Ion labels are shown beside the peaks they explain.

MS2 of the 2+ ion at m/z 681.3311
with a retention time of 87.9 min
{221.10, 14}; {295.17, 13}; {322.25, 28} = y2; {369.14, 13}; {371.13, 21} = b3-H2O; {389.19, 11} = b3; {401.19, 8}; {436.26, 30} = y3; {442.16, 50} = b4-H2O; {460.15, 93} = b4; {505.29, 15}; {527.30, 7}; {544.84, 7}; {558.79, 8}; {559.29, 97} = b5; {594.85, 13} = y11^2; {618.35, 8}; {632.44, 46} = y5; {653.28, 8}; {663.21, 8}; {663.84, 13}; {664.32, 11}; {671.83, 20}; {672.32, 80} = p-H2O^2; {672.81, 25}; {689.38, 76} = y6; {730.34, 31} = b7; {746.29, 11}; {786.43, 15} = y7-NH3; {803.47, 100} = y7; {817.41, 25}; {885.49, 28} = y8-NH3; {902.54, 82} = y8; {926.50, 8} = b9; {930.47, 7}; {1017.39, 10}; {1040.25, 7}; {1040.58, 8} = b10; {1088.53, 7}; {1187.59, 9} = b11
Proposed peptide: [+42.0106]-MNTAVNGPVNFR [near certain]
Mods: acetylation on the N-terminus
Theoretical neutral mass: 1360.6558 Da
Cleavages seen: 9 of 11
Source protein: Protein kinase domain-containing protein (AB1Y20_010448, A0AB34INQ3)
Position in protein: 1-12
Species: Prymnesium parvum
Precursor neutral mass: 1360.648 Da

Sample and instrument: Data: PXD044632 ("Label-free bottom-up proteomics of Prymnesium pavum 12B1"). The sample comes from Prymnesium parvum. Recorded for this sample: strain: 12B1; material: lyophilized cell pellet; extract: tryptic peptides (urea/SDS lysate). Proteolytic enzyme: trypsin. Instrument: Orbitrap Fusion; fragmentation: CID. Low-resolution MS/MS; allow 0.5 m/z on fragment masses.